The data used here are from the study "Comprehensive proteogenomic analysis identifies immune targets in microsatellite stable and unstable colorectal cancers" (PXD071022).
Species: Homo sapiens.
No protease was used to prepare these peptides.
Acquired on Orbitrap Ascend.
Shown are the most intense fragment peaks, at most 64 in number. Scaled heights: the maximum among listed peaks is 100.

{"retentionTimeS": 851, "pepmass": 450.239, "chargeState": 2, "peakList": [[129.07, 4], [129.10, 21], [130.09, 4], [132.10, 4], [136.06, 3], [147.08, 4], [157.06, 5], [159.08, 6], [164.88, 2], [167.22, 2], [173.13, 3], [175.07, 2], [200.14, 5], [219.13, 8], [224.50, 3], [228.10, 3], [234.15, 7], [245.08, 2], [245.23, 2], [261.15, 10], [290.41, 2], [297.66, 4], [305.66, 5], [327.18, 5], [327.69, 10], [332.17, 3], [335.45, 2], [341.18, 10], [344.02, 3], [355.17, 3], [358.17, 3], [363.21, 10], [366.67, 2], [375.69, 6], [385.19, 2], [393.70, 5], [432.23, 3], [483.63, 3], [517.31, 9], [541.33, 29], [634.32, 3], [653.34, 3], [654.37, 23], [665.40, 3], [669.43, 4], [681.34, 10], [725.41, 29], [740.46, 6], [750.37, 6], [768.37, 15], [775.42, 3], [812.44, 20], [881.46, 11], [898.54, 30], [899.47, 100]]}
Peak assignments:
132.10,y1 +L
219.13,y2 +S
517.31,y5 +RAA
654.37,y6 +H
327.69,y6^2+
725.41,y7 +A
363.21,y7^2+
812.44,y8 +S
175.07,b2 +SS
305.66,b6^2+
681.34,b7 +A
341.18,b7^2+
768.37,b8 +S
157.06,b2-18
228.10,b3-18
332.17,b7-18^2+
750.37,b8-18
375.69,b8-18^2+
147.08,a2
899.47,precursor
Candidate: SSAHRAASL (0.99)
Elemental formula: C36H62N14O13
Monoisotopic mass: 898.4621 Da
Matched intensity: 58%
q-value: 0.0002
Protein's organism: Homo sapiens
Observed mass: 898.463 Da
Stretches of unproven order: R5-A6